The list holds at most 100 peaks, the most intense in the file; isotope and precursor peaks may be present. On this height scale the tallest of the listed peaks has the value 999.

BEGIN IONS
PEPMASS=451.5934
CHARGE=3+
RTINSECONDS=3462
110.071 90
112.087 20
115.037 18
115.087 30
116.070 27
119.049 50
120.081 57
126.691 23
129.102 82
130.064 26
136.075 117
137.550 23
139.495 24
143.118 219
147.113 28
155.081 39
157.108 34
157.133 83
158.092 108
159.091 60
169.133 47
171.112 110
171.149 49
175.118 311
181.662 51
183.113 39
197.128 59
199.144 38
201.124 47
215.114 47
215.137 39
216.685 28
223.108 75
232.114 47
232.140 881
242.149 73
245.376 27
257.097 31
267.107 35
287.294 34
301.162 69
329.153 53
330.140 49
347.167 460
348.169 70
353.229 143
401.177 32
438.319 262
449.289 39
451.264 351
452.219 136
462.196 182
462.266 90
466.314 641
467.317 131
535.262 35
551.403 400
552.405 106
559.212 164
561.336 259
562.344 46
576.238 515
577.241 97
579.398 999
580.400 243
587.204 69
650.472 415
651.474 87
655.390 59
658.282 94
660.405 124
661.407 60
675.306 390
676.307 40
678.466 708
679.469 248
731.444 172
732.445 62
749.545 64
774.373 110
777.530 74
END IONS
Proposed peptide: RPVIIVVNDN[Deamidated]GR
Assignment confidence: confident, 99%
PTMs: deamidation on N10; Elemental formula: C58H101N19O18; Calculated mass: 1351.7572 Da; Intensity explained: 72%; Backbone bonds with an ion: 9 of 11; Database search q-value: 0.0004; Organism: Mycobacterium tuberculosis; Measured neutral mass: 1351.758 Da
Ion assignments:
579.40: b5+
232.14: y2+
678.47: b6+
466.31: b4+
576.24: y5+
347.17: y3+
650.47: a6+
551.40: a5+
675.31: y6+
175.12: y1+
438.32: a4+
679.47: b6+ iso1
580.40: b5+ iso1
462.20: y4+
559.21: y5-NH3+
353.23: b3+
467.32: b4+ iso1
774.37: y7+
158.09: y1-NH3+
552.41: a5+ iso1
577.24: y5+ iso1
658.28: y6-NH3+
651.47: a6+ iso1
777.53: b7+
348.17: y3+ iso1
197.13: internal PV
329.15: y6-H2O++
330.14: y3-NH3+
171.15: internal VV-CO
169.13: internal PV-CO
215.11: y2-NH3+
676.31: y6+ iso1
449.29: b4-NH3+
199.14: internal VV
157.11: y1-H2O+
112.09: R-NH3 immonium

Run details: The biological material was derived from Mycobacterium tuberculosis H37Rv. Protease used: trypsin. The instrument used was Orbitrap Eclipse.